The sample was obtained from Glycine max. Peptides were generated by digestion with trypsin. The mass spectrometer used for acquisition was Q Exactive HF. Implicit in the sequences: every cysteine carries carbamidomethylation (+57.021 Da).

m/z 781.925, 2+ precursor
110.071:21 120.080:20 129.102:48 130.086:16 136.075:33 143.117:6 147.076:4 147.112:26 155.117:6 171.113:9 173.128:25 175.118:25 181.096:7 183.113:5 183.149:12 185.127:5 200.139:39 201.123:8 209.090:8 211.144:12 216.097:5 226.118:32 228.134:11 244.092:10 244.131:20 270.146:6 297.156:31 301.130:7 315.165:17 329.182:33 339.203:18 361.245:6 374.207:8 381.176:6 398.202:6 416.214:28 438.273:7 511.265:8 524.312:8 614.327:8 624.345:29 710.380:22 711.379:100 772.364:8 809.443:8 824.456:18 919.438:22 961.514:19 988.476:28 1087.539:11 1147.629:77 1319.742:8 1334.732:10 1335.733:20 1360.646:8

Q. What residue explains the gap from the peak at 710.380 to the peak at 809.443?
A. With a residue mass of 99.068, valine (V) matches the gap of 99.063.

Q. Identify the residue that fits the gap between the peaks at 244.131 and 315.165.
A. The residue matching the gap of 71.034 is alanine (A), residue mass 71.037.

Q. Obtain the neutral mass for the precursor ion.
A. 1561.835 Da, obtained as 2 × (m/z − 1.00728).

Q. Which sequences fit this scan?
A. DKATPLQVADYTLK
Probability: 0.99

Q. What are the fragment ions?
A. 129.102 (y1-H2O) | 130.086 (y1-NH3) | 136.075 (imm(Y)) | 147.112 (y1) | 226.118 (b2-H2O) | 244.131 (b2) | 270.146 (internal ATP) | 297.156 (b3-H2O) | 315.165 (b3) | 339.203 (internal PLQ) | 361.245 (y3) | 398.202 (b4-H2O) | 416.214 (b4) | 438.273 (internal PLQV) | 511.265 (b10-H2O++) | 524.312 (y4) | 710.380 (y6) | 809.443 (y7) | 1147.629 (y10) | 1319.742 (y12)